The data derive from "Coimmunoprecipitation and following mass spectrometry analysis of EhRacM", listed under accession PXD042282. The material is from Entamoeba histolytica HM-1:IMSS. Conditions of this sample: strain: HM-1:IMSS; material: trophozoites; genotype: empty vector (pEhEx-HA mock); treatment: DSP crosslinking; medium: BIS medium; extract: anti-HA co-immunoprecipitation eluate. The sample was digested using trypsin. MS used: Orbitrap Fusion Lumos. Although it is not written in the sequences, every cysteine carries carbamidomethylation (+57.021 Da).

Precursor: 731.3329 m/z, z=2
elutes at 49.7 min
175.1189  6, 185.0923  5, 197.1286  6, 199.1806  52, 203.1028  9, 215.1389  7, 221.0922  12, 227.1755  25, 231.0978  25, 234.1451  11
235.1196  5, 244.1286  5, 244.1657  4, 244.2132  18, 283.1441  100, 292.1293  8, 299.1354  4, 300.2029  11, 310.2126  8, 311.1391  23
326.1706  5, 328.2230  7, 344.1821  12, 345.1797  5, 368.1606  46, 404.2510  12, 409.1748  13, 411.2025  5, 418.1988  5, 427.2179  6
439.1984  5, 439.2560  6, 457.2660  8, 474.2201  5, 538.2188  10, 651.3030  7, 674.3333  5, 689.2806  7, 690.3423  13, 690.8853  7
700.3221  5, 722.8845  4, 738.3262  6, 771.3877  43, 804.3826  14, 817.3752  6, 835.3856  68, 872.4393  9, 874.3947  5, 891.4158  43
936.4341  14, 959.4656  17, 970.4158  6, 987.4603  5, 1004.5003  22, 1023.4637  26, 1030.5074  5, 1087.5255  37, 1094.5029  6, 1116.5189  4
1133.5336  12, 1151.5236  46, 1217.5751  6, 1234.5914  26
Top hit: FYGASTPSLEM[Oxidation]DK
Est. probability: 0.99
Mods: oxidation on M11 | Molecular formula: C64H96N14O23S | Calculated mass: 1460.6493 Da | Precursor error: +1.3 ppm | Matched intensity: 57% | Bond coverage: 8 of 12 | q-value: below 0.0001 | Measured neutral mass: 1460.651 Da
Ion assignments: 185.0923 is int(PS), 221.0922 is int(YG), 244.1286 is y(2)-H2O, 283.1441 is a(2), 292.1293 is int(YGA), 311.1391 is b(2), 345.1797 is y(3)-CH4SO, 368.1606 is b(3), 409.1748 is y(3), 411.2025 is a(4), 418.1988 is y(7)²⁺, 427.2179 is int(PSLE), 439.1984 is b(4), 474.2201 is y(4)-CH4SO, 538.2188 is y(4), 651.3030 is y(5), 674.3333 is y(6)-CH4SO, 689.2806 is int(PSLEM[Oxidation]D), 771.3877 is y(7)-CH4SO, 817.3752 is y(7)-H2O, 835.3856 is y(7), 872.4393 is y(8)-CH4SO, 936.4341 is y(8), 959.4656 is y(9)-CH4SO, 1023.4637 is y(9), 1030.5074 is y(10)-CH4SO, 1087.5255 is y(11)-CH4SO, 1094.5029 is y(10), 1151.5236 is y(11)